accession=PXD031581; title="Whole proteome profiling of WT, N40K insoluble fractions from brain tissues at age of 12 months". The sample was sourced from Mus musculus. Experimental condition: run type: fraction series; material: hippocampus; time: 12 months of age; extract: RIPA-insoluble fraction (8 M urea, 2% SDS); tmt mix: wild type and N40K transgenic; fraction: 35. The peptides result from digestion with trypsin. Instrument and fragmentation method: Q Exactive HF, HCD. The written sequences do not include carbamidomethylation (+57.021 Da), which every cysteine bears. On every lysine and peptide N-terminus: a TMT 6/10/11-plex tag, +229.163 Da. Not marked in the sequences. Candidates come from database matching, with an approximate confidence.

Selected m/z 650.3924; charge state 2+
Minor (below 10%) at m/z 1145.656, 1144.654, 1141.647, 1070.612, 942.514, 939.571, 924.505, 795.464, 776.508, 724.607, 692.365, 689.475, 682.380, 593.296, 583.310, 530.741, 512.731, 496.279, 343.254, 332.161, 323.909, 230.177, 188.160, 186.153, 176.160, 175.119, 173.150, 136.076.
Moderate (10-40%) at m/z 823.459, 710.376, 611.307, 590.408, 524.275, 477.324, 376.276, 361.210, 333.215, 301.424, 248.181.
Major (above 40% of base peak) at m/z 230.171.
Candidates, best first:
* MYSVLTK, very strong, 99%
Elemental formula: C54[13C]8H104N10[15N]2O15S
Calculated mass: 1298.7674 Da
Intensity explained: 77%
Bonds covered: 6 of 6
Species: Mus musculus
Order not fixed by the main ion series: none
Peak assignments: 376.276 (y1); 477.324 (y2); 590.408 (y3); 689.475 (y4); 776.508 (y5); 939.571 (y6); 361.210 (b1); 524.275 (b2); 611.307 (b3); 710.376 (b4); 823.459 (b5); 924.505 (b6); 593.296 (b3-18); 692.365 (b4-18); 333.215 (a1); 496.279 (a2); 583.310 (a3); 682.380 (a4); 795.464 (a5); 136.076 (immonium Y); 230.171 (cleaved tag)